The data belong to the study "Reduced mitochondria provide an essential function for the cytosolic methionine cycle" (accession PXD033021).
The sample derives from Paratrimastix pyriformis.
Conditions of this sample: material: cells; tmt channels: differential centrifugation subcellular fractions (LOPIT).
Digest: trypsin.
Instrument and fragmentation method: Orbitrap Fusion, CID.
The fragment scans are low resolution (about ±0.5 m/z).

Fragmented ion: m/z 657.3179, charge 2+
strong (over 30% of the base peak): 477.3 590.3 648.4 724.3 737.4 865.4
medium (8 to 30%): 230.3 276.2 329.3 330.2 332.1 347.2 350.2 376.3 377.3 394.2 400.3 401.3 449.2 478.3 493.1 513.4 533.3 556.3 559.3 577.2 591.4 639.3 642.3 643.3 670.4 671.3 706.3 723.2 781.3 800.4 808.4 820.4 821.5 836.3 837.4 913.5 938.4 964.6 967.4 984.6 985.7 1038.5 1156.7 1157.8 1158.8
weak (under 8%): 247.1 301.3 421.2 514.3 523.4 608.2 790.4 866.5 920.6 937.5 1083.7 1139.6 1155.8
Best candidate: DSFVGAFGWATR
How sure: confident, 99%
Other possibilities: -
Molecular formula: C61H84N16O17
Theoretical neutral mass: 1312.6200 Da
Mass error: +0.9 ppm
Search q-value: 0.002
Matched peaks: 276.2: y2, 332.1: b3-H2O, 347.2: y3, 350.2: b3, 421.2: a4, 449.2: b4, 533.3: y4, 556.3: y10²⁺, 559.3: b6-H2O, 577.2: b6, 590.3: y5, 591.4: y5 isotope, 648.4: precursor-H2O²⁺, 706.3: b7-H2O, 724.3: b7, 737.4: y6, 781.3: b8, 790.4: y7-H2O, 808.4: y7, 865.4: y8, 866.5: y8 isotope, 964.6: y9, 967.4: b9, 1038.5: b10, 1139.6: b11